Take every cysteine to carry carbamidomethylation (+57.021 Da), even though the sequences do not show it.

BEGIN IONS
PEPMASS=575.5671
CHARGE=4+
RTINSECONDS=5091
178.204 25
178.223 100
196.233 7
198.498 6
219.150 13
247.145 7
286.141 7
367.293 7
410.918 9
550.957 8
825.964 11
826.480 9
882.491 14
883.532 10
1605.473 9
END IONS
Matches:
1. VFSAMLAIHSNKPALWIMAAK, 60%
2. other, 40%
Neutral mass: 2298.239 Da
Ions assigned:
219.150,a2
247.145,b2
825.964,y15^2
882.491,y16^2

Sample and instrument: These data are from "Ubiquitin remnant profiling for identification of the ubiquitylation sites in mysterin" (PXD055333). Sample: Homo sapiens. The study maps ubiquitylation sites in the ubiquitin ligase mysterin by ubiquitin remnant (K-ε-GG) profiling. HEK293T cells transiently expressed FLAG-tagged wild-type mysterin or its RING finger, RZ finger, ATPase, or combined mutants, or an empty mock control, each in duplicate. Experimental condition: strain: HEK293T; material: cells; extract: K-ε-GG ubiquitin remnant peptide enrichment. Digest: trypsin. The peptide ions were fragmented by HCD; the mass spectrometer was Orbitrap Fusion Lumos.